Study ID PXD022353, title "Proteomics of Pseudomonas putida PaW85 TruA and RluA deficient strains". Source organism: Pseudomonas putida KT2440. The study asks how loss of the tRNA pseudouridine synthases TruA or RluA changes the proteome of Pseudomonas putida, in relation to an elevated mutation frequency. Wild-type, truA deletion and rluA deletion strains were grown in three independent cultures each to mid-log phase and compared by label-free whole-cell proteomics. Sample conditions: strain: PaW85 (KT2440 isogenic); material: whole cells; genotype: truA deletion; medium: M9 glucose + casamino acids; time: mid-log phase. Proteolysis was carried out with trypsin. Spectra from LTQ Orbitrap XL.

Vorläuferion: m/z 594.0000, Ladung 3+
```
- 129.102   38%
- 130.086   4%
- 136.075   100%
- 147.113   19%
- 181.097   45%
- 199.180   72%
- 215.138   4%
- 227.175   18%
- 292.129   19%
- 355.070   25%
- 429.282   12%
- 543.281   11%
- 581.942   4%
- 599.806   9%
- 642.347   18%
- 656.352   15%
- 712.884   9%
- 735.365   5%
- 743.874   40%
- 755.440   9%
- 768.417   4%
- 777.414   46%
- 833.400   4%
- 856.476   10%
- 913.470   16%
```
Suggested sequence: LIELIAEHHASHPGKK (90%)
Monoisotopic mass: 1778.9792 Da
Explained intensity: 44%
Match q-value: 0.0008
Protein match: Uncharacterized protein (PP_1961, Q88LH1)
Protein positions: 10-25
Species: Pseudomonas putida
Stretches of unproven order: A6-H12, P13-K15
Fragment assignments:
y1-H2O: 129.102
y1-NH3: 130.086
y1: 147.113
a2: 199.180
b2: 227.175
y4: 429.282
y11++: 599.806
y12++: 656.352
y13++: 712.884
y14++: 777.414